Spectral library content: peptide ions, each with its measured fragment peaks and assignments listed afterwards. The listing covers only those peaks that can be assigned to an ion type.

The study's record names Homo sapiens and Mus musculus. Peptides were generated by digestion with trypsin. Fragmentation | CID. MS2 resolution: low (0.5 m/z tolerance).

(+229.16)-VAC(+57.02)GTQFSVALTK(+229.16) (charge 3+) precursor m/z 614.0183
1. 376.2 | 50% "y1"
2. 377.3 | 7% "y1 isotope"
3. 477.3 | 34% "y2"
4. 478.4 | 5% "y2 isotope"
5. 497.4 | 9% "b7²⁺"
6. 532.1 | 19% "b8-H2O²⁺ or a3"
7. 572.3 | 8% "y3-H2O"
8. 581.6 | 62% "b9-H2O²⁺"
9. 590.4 | 17% "y3"
10. 625.7 | 23% "b10²⁺"
11. 643.4 | 10% "y4-H2O"
12. 661.5 | 10% "y4"
13. 662.4 | 5% "y4 isotope"
14. 682.6 | 47% "b11²⁺"
15. 733.2 | 100% "b12²⁺"
16. 846.5 | 3% "b6"
17. 847.4 | 2% "b6 isotope"
18. 1063.5 | 3% "b8-NH3"
Confidence in the match: very strong

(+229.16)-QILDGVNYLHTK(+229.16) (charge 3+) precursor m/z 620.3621
1. 307.9 | 20% "y3²⁺"
2. 376.2 | 69% "y1"
3. 428.2 | 48% "b6²⁺"
4. 477.3 | 99% "y2"
5. 478.4 | 32% "y2 isotope"
6. 556.3 | 21% "a3"
7. 567.0 | 94% "b8²⁺"
8. 580.9 | 78% "y8²⁺"
9. 596.3 | 37% "y3-H2O"
10. 597.2 | 39% "y3-NH3"
11. 692.2 | 100% "b10²⁺"
12. 699.4 | 70% "b4"
13. 700.5 | 24% "b4 isotope"
14. 727.4 | 23% "y4"
15. 756.3 | 22% "b5"
16. 969.6 | 37% "b7"
17. 1245.7 | 20% "b9"
18. 1246.7 | 18% "b9 isotope"
Confidence in the match: very strong

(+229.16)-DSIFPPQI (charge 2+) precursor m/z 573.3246
1. 345.3 | 3% "b1"
2. 357.1 | 3% "y3"
3. 437.2 | 3% "y4-NH3"
4. 454.3 | 90% "y4"
5. 455.3 | 6% "y4 isotope"
6. 545.3 | 17% "b3"
7. 564.5 | 14% "precursor-H2O²⁺"
8. 601.2 | 9% "y5"
9. 692.4 | 100% "b4"
10. 693.4 | 7% "b4 isotope"
11. 789.4 | 4% "b5"
Confidence in the match: very strong

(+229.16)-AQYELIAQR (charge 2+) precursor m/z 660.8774
1. 301.3 | 26% "b1"
2. 357.1 | 12% "y3-NH3"
3. 374.2 | 18% "y3"
4. 429.2 | 35% "b2"
5. 470.3 | 8% "y4-NH3"
6. 487.3 | 13% "y4"
7. 592.4 | 8% "b3"
8. 600.4 | 57% "y5"
9. 652.2 | 64% "precursor-H2O²⁺"
10. 721.4 | 91% "b4"
11. 729.3 | 22% "y6"
12. 834.4 | 85% "b5"
13. 892.5 | 28% "y7"
14. 947.5 | 100% "b6"
15. 1002.5 | 10% "y8-H2O"
16. 1018.5 | 48% "b7"
17. 1020.5 | 38% "y8"
18. 1146.7 | 21% "b8"
Confidence in the match: very strong

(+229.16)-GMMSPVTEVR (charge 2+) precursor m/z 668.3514
1. 274.1 | 65% "y2"
2. 418.2 | 13% "b2"
3. 450.7 | 25% "y8-H2O²⁺"
4. 504.3 | 52% "y4"
5. 549.4 | 15% "b3"
6. 608.2 | 15% "a4"
7. 618.3 | 11% "b4-H2O"
8. 636.1 | 60% "b4"
9. 659.3 | 30% "precursor-H2O²⁺"
10. 700.3 | 15% "y6"
11. 733.4 | 14% "b5"
12. 787.4 | 17% "y7"
13. 832.4 | 39% "b6"
14. 918.4 | 21% "y8"
15. 933.5 | 21% "b7"
16. 1062.5 | 100% "b8"
17. 1161.6 | 19% "b9"
Confidence in the match: very strong